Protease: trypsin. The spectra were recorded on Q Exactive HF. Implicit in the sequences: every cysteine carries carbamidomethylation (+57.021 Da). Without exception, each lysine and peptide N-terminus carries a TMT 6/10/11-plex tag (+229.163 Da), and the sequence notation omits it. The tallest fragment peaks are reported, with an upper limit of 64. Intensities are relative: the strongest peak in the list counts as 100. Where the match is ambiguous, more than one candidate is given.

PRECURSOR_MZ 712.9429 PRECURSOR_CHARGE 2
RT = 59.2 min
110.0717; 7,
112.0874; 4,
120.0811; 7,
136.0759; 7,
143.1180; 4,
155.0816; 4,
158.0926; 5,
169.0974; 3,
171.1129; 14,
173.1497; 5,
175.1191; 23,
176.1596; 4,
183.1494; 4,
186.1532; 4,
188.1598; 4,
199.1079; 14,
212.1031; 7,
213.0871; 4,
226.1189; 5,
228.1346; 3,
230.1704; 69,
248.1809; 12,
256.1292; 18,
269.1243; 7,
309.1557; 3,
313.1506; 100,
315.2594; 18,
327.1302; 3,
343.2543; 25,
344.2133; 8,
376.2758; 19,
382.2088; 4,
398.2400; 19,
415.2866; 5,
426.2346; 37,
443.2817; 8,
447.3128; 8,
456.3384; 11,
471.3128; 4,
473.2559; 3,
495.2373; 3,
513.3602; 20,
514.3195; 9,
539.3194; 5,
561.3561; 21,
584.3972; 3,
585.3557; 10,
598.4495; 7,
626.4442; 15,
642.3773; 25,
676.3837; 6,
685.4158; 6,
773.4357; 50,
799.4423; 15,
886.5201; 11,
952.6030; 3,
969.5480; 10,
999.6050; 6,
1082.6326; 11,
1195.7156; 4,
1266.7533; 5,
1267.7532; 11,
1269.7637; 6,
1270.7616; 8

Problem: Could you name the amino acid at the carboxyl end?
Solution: Arginine, symbol R.

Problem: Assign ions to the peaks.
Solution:
ion	m/z
y1	175.1191
y8	799.4423
y10	969.5480
y11	1082.6326
b1	343.2543
b2	456.3384
b3	513.3602
b4	626.4442
b8	952.6030
y1-NH3	158.0926
a1	315.2594
a4	598.4495
imm R-NH3	112.0874
cleaved tag	230.1704

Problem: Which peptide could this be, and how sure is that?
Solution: LLGLPAGTVAQR
P(correct): 99%

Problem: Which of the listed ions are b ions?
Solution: b1, b2, b3, b4 and b8.

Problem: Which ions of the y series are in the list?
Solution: y1, y8, y10 and y11.